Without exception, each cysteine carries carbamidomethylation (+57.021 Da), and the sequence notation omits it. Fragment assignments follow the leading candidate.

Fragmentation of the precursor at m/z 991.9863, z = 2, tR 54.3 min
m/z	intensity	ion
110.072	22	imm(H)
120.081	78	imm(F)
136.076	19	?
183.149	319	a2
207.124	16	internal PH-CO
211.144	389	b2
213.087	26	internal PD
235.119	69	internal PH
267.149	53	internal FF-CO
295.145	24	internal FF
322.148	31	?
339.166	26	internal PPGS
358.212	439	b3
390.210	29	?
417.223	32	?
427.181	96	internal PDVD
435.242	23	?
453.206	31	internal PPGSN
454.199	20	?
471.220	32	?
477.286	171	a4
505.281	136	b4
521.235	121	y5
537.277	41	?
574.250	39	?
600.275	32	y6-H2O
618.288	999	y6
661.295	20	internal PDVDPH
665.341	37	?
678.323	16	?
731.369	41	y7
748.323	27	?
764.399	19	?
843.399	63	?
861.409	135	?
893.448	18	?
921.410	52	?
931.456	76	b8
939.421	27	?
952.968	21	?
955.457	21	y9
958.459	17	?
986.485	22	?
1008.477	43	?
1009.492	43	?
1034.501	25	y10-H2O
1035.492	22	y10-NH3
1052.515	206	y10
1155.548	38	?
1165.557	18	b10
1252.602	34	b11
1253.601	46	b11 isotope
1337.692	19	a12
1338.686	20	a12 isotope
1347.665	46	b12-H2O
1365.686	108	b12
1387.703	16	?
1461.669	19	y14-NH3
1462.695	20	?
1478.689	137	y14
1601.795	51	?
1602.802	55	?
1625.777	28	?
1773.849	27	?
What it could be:
* PIFFPDVDPHSLPPGSNF (99%)
PTMs: none
Molecular formula: C95H131N21O26
Calculated mass: 1981.9574 Da
Cleavages seen: 9 of 17
From protein: Carnosine N-methyltransferase (CARNMT1, Q8N4J0)
Taxon: Homo sapiens
Neutral mass: 1981.958 Da
Residues the ladder does not order: P1-I2, P5-D8, P14-F18

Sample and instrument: Biological source: Homo sapiens. Fragmentation was done with HCD.